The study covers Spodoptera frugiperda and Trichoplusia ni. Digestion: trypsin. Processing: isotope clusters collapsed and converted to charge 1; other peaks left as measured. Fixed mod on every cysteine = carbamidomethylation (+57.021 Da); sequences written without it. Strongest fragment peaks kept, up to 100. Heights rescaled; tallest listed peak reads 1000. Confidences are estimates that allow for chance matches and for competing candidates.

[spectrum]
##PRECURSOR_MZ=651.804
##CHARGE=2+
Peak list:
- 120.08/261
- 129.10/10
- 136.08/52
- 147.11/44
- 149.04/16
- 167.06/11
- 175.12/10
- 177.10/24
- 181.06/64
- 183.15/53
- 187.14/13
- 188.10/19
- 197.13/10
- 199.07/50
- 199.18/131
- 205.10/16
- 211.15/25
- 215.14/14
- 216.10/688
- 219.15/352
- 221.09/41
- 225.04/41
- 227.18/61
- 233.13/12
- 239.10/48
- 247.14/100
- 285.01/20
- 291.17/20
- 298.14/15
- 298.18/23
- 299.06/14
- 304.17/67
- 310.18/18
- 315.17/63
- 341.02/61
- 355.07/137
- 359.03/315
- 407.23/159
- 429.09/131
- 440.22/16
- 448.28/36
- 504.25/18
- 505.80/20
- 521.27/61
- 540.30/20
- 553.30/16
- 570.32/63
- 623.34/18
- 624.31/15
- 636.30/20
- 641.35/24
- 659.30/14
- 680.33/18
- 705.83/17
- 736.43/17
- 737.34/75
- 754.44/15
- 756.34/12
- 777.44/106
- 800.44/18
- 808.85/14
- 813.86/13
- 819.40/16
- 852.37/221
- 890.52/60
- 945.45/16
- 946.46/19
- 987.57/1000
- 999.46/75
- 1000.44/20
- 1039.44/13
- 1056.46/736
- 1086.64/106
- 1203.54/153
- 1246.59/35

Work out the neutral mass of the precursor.
Multiplying (m/z − 1.00728) by 2 gives a neutral mass of 1301.593 Da.

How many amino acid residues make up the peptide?
Residues: 11.

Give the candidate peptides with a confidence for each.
{"VFGFDTDNPYK": "very high, 99%"}

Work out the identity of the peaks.
147.11 y1 | 310.18 y2 | 407.23 y3 | 521.27 y4 | 636.30 y5 | 737.34 y6 | 852.37 y7 | 999.46 y8 | 1056.46 y9 | 1203.54 y10 | 247.14 b2 | 304.17 b3 | 129.10 y1-H2O | 504.25 y4-NH3 | 1039.44 y9-NH3 | 219.15 a2 | 120.08 F immonium | 136.08 Y immonium

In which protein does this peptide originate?
Carboxylic ester hydrolase (LOC113495333, A0A7E5VNR7, Trichoplusia ni), residues 265 to 275.

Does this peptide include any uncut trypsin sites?
Count: 0.